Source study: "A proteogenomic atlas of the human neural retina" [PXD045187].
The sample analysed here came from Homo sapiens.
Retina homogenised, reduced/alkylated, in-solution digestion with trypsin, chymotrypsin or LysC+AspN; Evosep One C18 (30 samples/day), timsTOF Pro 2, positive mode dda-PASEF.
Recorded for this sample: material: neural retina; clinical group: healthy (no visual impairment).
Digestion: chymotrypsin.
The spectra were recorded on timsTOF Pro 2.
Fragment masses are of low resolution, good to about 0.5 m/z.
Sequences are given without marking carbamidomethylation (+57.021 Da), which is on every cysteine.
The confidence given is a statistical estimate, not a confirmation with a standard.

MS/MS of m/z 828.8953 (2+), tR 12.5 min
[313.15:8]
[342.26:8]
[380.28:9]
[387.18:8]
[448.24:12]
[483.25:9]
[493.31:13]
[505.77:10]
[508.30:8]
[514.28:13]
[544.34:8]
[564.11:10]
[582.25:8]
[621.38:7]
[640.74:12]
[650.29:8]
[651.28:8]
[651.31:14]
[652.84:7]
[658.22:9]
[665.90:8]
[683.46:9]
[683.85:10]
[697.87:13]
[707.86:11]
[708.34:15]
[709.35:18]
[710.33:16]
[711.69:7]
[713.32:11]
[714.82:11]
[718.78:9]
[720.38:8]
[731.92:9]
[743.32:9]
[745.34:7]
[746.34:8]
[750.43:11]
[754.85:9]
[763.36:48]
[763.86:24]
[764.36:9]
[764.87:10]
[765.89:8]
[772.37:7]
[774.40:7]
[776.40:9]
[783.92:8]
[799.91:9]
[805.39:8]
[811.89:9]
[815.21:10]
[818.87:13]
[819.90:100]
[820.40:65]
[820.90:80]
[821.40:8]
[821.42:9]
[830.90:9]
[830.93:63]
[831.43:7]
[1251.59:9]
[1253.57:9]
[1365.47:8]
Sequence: ELIHKEKEDENCL
Confidence in the match: 0.99
Runners-up: none
Formula: C69H113N19O26S | Explained intensity: 25% | Backbone bonds with an ion: 9 of 12 | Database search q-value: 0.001 | From protein: Phosducin (PDC, P20941) | Residues: 78-90 | Order taken from the database: E1-L2, K7-E8, D9-E10
Assigned peaks:
ion	m/z
precursor-H2O++	819.90
b12++	763.36
y10++	651.31
b4	493.31
y11++	707.86
b6	750.43
b11++	683.46
b10	1251.59
b11	1365.47
y5	650.29
b5	621.38